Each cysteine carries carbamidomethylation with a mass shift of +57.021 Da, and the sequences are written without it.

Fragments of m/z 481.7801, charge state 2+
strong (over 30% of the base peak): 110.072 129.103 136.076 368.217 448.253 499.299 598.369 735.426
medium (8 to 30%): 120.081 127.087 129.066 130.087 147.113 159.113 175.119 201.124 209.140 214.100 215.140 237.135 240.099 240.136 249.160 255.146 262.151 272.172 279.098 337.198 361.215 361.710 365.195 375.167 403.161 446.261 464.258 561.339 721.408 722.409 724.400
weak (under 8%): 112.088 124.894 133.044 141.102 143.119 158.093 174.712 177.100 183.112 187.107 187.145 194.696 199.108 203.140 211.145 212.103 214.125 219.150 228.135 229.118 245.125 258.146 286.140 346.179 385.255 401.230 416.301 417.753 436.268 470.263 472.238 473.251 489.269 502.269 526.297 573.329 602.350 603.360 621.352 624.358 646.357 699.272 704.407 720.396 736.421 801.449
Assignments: 368.217 is y(6)++, 598.369 is y(5), 110.072 is imm H, 499.299 is y(4), 735.426 is y(6), 365.195 is b(4), 175.119 is y(1), 337.198 is b(7)-H2O++, 129.066 is b(2), 272.172 is y(2), 464.258 is b(5), 255.146 is y(2)-NH3, 446.261 is y(8)++, 385.255 is y(3), 158.093 is y(1)-NH3, 436.268 is a(5), 417.753 is y(7)++, 228.135 is b(3), 112.088 is imm R-NH3
Rank 1: AGVHVNLPR (0.99)
Modified residues: none; Elemental formula: C42H71N15O11; Theoretical neutral mass: 961.5457 Da; Error: -0.1 ppm; Share of listed intensity explained: 35%; Bond coverage: 8 of 8; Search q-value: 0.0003; Organism: Danio rerio

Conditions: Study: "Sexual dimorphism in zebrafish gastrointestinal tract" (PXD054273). Sample species: Danio rerio. GI tract homogenized in 1% SDS with sonication; proteins run ~2 cm into 12% SDS-PAGE, in-gel reduction, alkylation and trypsin digestion; peptides extracted with formic acid/acetonitrile; label-free LC-MS/MS on Q Exactive HF. Recorded for this sample: material: gastrointestinal tract. Cleaved with trypsin. Recorded with HCD fragmentation (instrument: Q Exactive HF).